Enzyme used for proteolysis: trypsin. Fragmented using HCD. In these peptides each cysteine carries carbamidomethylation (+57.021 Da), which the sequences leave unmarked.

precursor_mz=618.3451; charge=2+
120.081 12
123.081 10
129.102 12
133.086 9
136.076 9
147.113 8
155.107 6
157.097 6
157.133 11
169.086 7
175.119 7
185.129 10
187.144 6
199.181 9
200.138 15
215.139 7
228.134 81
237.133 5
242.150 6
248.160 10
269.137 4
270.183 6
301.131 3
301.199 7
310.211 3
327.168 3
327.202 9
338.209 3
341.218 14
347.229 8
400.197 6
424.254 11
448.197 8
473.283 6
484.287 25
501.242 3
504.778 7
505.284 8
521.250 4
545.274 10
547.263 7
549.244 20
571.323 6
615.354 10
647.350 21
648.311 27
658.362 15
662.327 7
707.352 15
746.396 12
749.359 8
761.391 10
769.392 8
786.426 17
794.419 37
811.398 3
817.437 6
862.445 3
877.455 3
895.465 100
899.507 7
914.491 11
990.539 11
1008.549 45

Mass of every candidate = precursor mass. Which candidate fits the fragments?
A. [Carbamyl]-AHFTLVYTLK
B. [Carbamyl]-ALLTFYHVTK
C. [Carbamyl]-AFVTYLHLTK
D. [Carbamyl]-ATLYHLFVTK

[Carbamyl]-ALLTFYHVTK, listed as B.

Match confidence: 99%
Explained peaks:
y1	147.113
y2	248.160
y3	347.229
y4	484.287
y5	647.350
y6	794.419
y7	895.465
y8	1008.549
y8^2	504.778
b2	228.134
b3	341.218
y1-H2O	129.102
y7-H2O	877.455
y8-H2O	990.539
b4-H2O	424.254
b5-H2O	571.323
a2	200.138
int. LT-CO	187.144
int. LT	215.139
int. HV	237.133
int. YH	301.131
int. YHV	400.197
int. FYH	448.197
int. YHVT	501.242
int. FYHV	547.263
int. TFYH	549.244
imm(F)	120.081
imm(Y)	136.076
y8^2 M+1	505.284